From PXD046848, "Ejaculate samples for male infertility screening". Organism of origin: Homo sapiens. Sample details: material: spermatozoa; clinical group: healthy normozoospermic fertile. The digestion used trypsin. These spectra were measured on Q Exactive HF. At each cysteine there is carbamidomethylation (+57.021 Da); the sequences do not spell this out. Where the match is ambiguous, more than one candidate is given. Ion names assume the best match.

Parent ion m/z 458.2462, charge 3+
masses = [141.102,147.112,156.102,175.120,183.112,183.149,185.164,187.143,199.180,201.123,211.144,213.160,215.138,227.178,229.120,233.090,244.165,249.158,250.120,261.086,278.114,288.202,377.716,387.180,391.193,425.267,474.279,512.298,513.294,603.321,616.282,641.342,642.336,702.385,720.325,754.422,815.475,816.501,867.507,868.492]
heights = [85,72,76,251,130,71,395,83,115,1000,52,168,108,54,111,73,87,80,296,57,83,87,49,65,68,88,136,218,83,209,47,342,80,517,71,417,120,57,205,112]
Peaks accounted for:
y1 +R	175.120
y2 +L	288.202
y3 +H	425.267
y4 +S	512.298
y5 +E	641.342
y6 +L	754.422
y6^2	377.716
y7 +L	867.507
b2 +DL	229.120
a2	201.123
int. LL-28	199.180
int. LL	227.178
int. NY-28	250.120
int. NY	278.114
Candidate: DLNYLLESHLR (almost certain, 99%)
Mods: none; Elemental formula: C61H97N17O19; Calculated mass: 1371.7147 Da; Bond coverage: 8 of 10; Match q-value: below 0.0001; Source protein: Spermatogenesis-associated protein 31E1 (SPATA31E1, Q6ZUB1); Residues: 135-145; Order not fixed by the main ion series: D1-L2, N3-Y4